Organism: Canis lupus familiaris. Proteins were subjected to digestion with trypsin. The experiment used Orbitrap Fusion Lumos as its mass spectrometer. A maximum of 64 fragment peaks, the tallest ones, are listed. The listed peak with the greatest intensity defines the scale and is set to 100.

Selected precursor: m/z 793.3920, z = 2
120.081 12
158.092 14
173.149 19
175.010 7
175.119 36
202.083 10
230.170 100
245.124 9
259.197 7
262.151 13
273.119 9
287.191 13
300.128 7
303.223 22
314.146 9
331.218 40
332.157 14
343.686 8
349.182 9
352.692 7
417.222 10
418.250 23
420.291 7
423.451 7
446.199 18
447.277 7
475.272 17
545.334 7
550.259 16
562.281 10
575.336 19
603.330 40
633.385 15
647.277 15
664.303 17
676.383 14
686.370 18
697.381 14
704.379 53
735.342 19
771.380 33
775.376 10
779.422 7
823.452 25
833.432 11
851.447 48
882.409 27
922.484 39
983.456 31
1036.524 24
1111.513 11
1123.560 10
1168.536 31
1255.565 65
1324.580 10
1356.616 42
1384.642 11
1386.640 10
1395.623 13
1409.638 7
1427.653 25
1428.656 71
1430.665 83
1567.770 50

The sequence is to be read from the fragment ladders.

The precursor m/z of 793.3920 at charge 2+ translates to a neutral mass of 1584.769 Da.

Beginning at water plus a proton (19.018), read the y ions from the C-terminus:
y1 175.119: +156.101 = R
y2 262.151: +87.032 = S
y3 349.182: +87.031 = S
y5 550.259: +201.077 = a gap, perhaps N + S
y6 664.303: +114.044 = N
y7 735.342: +71.039 = A
y8 882.409: +147.067 = F
y9 983.456: +101.047 = T
y10 1111.513: +128.057 = Q
y11 1168.536: +57.023 = G
y12 1255.565: +87.029 = S
Whole peptide (MH+) minus the last y ion: 330.21 = T with the terminal +229.16

Beginning at a proton (1.007), read the b ions from the N-terminus:
b1 331.218: +330.211 = T with the terminal +229.16
b2 418.250: +87.032 = S
b3 475.272: +57.022 = G
b4 603.330: +128.058 = Q
b5 704.379: +101.049 = T
b6 851.447: +147.068 = F
b7 922.484: +71.037 = A
b8 1036.524: +114.040 = N
b9 1123.560: +87.036 = S

b 1123.560 plus y 349.182 differs from the neutral mass plus two protons by 114.04 = N

The matched peptide reads [+229.1629]-TSGQTFANSNSSR and has a calculated mass of 1584.770 Da.

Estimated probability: 0.99
Assignments:
175.119 y1 +R
262.151 y2 +S
349.182 y3 +S
550.259 y5 +SN
664.303 y6 +N
735.342 y7 +A
882.409 y8 +F
983.456 y9 +T
1111.513 y10 +Q
1168.536 y11 +G
1255.565 y12 +S
331.218 b1 +[+229.1629]-T
418.250 b2 +S
475.272 b3 +G
603.330 b4 +Q
704.379 b5 +T
851.447 b6 +F
922.484 b7 +A
1036.524 b8 +N
1123.560 b9 +S
158.092 y1-17
245.124 y2-17
332.157 y3-17
446.199 y4-17
647.277 y6-17
686.370 b5-18
833.432 b6-18
303.223 a1
447.277 a3
575.336 a4
676.383 a5
823.452 a6
202.083 NS internal
273.119 SGQ internal
120.081 F immonium
230.170 tag ion